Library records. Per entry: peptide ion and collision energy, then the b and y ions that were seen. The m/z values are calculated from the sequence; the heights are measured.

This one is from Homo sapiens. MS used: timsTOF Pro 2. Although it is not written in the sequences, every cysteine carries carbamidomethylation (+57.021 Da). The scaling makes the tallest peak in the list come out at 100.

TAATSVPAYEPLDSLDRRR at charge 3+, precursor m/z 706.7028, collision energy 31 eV
* 331.220 : 14 y2+
* 345.177 : 14 b4+
* 401.736 : 64 y6++
* 432.209 : 32 b5+
* 487.321 : 36 y3+
* 531.277 : 57 b6+
* 564.318 : 45 y9++
* 628.839 : 14 y10++
* 710.371 : 100 y11++
* 745.889 : 55 y12++
* 794.416 : 99 y13++
* 843.950 : 62 y14++
* 887.466 : 33 y15++
* 937.990 : 62 y16++
* 973.508 : 97 y17++

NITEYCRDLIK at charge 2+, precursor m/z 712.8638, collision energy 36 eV
* 228.134 : 57 b2+
* 260.197 : 88 y2+
* 329.182 : 100 b3+
* 373.281 : 73 y3+
* 458.225 : 30 b4+
* 488.308 : 12 y4+
* 621.288 : 12 b5+
* 644.409 : 25 y5+
* 804.440 : 12 y6+
* 937.420 : 27 b7+
* 967.503 : 64 y7+
* 1052.447 : 80 b8+
* 1096.546 : 42 y8+
* 1165.531 : 42 b9+
* 1197.593 : 27 y9+
* 1278.615 : 67 b10+

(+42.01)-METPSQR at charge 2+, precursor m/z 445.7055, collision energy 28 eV
* 175.119 : 11 y1+
* 303.101 : 5 b2+
* 303.178 : 9 y2+
* 390.210 : 35 y3+
* 487.262 : 100 y4+
* 588.310 : 40 y5+
* 717.353 : 39 y6+

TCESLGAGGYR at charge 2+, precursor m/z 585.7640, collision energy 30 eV
* 262.086 : 44 b2+
* 391.128 : 63 b3+
* 452.225 : 51 y4+
* 478.160 : 56 b4+
* 523.262 : 38 y5+
* 580.284 : 100 y6+
* 693.368 : 43 y7+
* 780.400 : 87 y8+
* 909.442 : 43 y9+

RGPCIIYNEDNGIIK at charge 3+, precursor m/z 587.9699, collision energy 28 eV
* 373.281 : 7 y3+
* 430.302 : 18 y4+
* 471.213 : 46 b4+
* 544.345 : 51 y5+
* 552.269 : 44 b9++
* 584.297 : 100 b5+
* 659.372 : 19 y6+
* 697.381 : 99 b6+
* 788.415 : 7 y7+
* 860.445 : 7 b7+
* 902.458 : 15 y8+
* 1065.521 : 20 y9+

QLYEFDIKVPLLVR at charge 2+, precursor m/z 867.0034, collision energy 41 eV
* 242.150 : 43 b2+
* 387.271 : 43 y3+
* 405.213 : 56 b3+
* 534.256 : 54 b4+
* 597.408 : 100 y5+
* 681.324 : 49 b5+
* 696.477 : 19 y6+
* 796.351 : 16 b6+
* 824.572 : 66 y7+
* 909.435 : 52 b7+
* 937.656 : 27 y8+
* 1037.530 : 36 b8+
* 1052.683 : 17 y9+
* 1136.599 : 38 b9+
* 1199.751 : 36 y10+
* 1328.794 : 16 y11+
* 1491.857 : 17 y12+

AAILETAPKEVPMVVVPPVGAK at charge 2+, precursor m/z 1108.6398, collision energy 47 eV
* 568.345 : 100 y6+
* 667.414 : 60 y7+
* 670.377 : 56 b7+
* 766.482 : 34 y8+
* 1093.644 : 85 y11+
* 1123.636 : 84 b11+
* 1546.903 : 30 y15+
* 1617.940 : 29 y16+
* 1648.934 : 15 b16+